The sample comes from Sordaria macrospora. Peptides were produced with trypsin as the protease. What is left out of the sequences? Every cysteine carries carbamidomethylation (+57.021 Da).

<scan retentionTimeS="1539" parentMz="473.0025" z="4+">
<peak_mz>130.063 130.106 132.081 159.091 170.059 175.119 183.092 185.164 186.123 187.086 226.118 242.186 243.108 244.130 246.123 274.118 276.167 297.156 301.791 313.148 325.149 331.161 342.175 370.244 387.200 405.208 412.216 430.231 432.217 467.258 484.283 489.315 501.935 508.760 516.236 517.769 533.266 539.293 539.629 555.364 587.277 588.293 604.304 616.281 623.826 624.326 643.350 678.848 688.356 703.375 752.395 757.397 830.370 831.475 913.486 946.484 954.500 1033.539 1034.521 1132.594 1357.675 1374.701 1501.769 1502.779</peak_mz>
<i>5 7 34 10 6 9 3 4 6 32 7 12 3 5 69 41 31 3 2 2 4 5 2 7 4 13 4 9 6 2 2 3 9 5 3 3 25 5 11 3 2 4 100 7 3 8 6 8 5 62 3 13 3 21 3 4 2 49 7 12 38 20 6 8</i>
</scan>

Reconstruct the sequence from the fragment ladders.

The neutral mass calculated from the precursor m/z 473.0025 and charge 4+ is 1887.981 Da.

y series, read from the C-terminus, beginning at water plus a proton (19.018):
y1 175.119: +156.101 = R
y2 276.167: +101.048 = T
y3 405.208: +129.041 = E
y4 533.266: +128.058 = Q
y5 604.304: +71.038 = A
y6 703.375: +99.071 = V
y7 831.475: +128.100 = K
y8 946.484: +115.009 = D
y10 1132.594: +186.110 = a gap that could be S + V
y12 1374.701: +242.107 = a gap that could be E + L/I, or N + Q
y13 1502.779: +128.078 = K
MH+ exceeds the last y ion by 386.21, corresponding to a gap, left open

b ladder, read from the N-terminal end, beginning with a proton (1.007):
b2 274.118: +273.111 = a gap that could be C(+57.02) + L/I, or S + W
b3 387.200: +113.082 = L/I
b5 643.350: +256.150 = a gap that could be K + Q
b6 757.397: +114.047 = N

The complement of y 1374.701 lies 128.06 from b 643.350: Q

Putting the steps together: <gap 273.111>LKQN<gap 186.110>DKVAQETR. This is not a full sequence. L is written for L/I.

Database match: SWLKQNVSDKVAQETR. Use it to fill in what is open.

- SW: calculated 273.111, observed 273.111
- VS: calculated 186.100, observed 186.110
The whole peptide comes to 1887.980 Da, against 1887.981 measured.

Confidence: firm, 99%
Ion assignments: 159.09 [immonium W], 175.12 [y1], 242.19 [internal-LK], 243.11 [internal-QN], 244.13 [internal-DK], 246.12 [a2], 274.12 [b2], 276.17 [y2], 313.15 [internal-SDK-H2O], 331.16 [internal-SDK], 342.18 [internal-QNV], 370.24 [internal-LKQ], 387.20 [b3], 405.21 [y3], 430.23 [internal-VSDK], 484.28 [internal-LKQN], 508.76 [y9-NH3^2], 516.24 [y4-NH3], 533.27 [y4], 539.29 [y14^3], 587.28 [y5-NH3], 604.30 [y5], 623.83 [y11^2], 643.35 [b5], 678.85 [y12-H2O^2], 703.38 [y6], 757.40 [b6], 831.48 [y7], 946.48 [y8], 1033.54 [y9], 1132.59 [y10], 1357.68 [y12-NH3], 1374.70 [y12], 1502.78 [y13]